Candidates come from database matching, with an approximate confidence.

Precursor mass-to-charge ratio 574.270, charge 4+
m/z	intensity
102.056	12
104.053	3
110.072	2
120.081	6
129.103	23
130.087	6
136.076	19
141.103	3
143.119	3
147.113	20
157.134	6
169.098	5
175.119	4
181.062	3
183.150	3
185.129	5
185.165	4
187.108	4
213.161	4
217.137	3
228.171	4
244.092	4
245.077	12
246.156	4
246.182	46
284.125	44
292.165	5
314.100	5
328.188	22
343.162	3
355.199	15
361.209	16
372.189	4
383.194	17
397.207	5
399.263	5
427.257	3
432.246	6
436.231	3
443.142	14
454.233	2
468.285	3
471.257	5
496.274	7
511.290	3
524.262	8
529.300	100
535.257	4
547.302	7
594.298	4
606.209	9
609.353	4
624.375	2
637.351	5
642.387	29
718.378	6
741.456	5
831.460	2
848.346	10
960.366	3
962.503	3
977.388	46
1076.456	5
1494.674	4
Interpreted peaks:
102.056  Imm-E
120.081  Imm-F
136.076  Imm-Y
175.119  y1
436.231  y3
524.262  b4
594.298  y5
609.353  a5
637.351  b5
1494.674  y13
Sequence: RYGFIYVDRDNEGN(+0.98)GTFNR (30%); else RYGFIYVDRDN(+0.98)EGNGTFNR (15%)
The doubt is over which residue is modified.

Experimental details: Organism(s): Bacillus subtilis subsp. subtilis str. 168. Sample details: strain: 168. The digestion used trypsin. Which instrument? Q Exactive.